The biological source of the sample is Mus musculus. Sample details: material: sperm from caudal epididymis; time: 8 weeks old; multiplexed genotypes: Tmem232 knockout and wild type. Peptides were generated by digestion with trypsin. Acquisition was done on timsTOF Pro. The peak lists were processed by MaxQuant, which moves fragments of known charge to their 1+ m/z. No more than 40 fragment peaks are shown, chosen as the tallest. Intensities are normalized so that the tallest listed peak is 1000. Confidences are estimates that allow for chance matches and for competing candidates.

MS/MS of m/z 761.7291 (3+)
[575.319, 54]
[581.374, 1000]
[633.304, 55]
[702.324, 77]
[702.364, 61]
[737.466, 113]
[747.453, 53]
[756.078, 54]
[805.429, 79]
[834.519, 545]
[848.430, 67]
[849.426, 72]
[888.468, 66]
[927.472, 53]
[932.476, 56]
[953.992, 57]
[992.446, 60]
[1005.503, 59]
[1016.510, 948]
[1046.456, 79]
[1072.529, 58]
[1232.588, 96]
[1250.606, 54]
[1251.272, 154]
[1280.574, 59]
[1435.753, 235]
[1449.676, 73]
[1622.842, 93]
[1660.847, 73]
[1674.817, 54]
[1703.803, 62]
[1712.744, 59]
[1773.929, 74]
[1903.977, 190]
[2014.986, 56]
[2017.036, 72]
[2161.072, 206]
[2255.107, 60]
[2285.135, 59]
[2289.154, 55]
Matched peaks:
581.374  y5
834.519  y8
1435.753  y15
737.466  y7
1449.676  b14
849.426  b7 isotope
848.430  b7
633.304  PYVSW internal
575.319  b5
927.472  b8-H2O
Interpretation: SKPYVSWPSSGGSEPGVPVPLR (0.60)
Neutral mass: 2282.165 Da